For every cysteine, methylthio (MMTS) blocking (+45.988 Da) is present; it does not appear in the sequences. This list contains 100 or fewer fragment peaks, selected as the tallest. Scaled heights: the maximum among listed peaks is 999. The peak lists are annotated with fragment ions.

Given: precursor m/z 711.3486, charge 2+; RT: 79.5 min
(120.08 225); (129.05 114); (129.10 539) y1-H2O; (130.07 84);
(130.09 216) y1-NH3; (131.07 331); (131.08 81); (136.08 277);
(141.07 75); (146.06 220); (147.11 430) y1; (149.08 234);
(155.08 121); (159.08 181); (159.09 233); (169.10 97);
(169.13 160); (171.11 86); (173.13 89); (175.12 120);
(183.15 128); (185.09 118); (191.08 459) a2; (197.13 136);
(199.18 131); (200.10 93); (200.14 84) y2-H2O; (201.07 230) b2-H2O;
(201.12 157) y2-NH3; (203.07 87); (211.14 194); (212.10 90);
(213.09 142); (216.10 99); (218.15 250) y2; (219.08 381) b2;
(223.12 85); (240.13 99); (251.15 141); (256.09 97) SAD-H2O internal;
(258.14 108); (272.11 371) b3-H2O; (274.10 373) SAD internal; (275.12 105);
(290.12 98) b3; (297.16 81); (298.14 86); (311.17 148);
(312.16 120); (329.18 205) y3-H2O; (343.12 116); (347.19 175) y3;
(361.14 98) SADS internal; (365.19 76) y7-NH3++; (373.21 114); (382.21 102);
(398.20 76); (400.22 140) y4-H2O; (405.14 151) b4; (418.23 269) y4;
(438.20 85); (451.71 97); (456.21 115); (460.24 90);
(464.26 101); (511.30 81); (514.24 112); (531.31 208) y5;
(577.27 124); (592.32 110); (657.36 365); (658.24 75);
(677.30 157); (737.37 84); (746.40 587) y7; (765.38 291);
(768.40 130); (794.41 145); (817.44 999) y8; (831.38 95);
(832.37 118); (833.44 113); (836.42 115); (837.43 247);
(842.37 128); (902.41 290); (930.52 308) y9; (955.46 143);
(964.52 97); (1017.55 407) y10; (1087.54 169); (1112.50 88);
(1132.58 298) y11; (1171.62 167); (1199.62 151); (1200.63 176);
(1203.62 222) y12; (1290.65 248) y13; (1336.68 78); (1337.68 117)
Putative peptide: MSADSLASQLAEAK
Confidence: 99%
Other candidates: none
PTMs: none
Monoisotopic mass: 1420.6868 Da
Share of listed intensity explained: 45%
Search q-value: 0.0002
Source protein: C2 domain-containing protein (AXG93_879s1070, A0A176WS12)
Location: 265-278
Neutral mass: 1420.683 Da
Order taken from the database: S8-Q9

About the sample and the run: organism=Marchantia polymorpha. The peptides result from digestion with trypsin. Instrument: Orbitrap Exploris 480; fragmentation: HCD.